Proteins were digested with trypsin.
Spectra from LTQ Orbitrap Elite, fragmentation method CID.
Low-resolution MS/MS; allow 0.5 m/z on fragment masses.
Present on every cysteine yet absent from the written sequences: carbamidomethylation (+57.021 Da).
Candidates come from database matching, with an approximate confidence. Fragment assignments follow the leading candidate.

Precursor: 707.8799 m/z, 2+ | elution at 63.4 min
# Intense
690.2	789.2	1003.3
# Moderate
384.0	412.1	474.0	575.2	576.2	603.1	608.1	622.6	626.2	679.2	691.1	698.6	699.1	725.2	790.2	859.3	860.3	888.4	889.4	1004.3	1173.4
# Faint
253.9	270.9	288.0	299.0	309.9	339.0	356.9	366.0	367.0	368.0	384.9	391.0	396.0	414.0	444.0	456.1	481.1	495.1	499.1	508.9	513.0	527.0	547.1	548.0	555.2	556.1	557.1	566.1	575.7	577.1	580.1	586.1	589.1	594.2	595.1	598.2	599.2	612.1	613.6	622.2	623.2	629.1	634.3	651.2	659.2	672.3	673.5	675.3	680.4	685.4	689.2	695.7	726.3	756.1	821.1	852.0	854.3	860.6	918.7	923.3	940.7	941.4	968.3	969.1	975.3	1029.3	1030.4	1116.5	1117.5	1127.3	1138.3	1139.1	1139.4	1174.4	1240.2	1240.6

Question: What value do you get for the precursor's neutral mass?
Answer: 1413.745 Da. Working: subtract the proton mass 1.00728 from the m/z, then multiply by 2.

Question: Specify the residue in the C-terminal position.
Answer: Arginine, symbol R.

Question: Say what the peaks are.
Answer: 288.0 (y2 +LR), 474.0 (y4 +GE), 603.1 (y5 +E), 690.2 (y6 +S), 789.2 (y7 +V), 888.4 (y8 +V), 1003.3 (y9 +D), 1116.5 (y10 +I), 1173.4 (y11 +G), 622.6 (y12²⁺ +A), 299.0 (b4), 412.1 (b5 +I), 527.0 (b6 +D), 626.2 (b7 +V), 725.2 (b8 +V), 941.4 (b10 +SE), 1127.3 (b12 +GE), 1240.6 (b13 +L), 456.1 (y4-H2O), 586.1 (y5-NH3), 608.1 (b7-H2O), 923.3 (b10-H2O), 384.0 (a5), 499.1 (a6), 598.2 (a7), 698.6 (precursor-H2O²⁺), 691.1 (y6 iso1), 726.3 (b8 iso1), 790.2 (y7 iso1), 889.4 (y8 iso1), 1004.3 (y9 iso1), 1174.4 (y11 iso1)

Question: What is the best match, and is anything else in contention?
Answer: LGAGIDVVSEGELR
Probability: 99%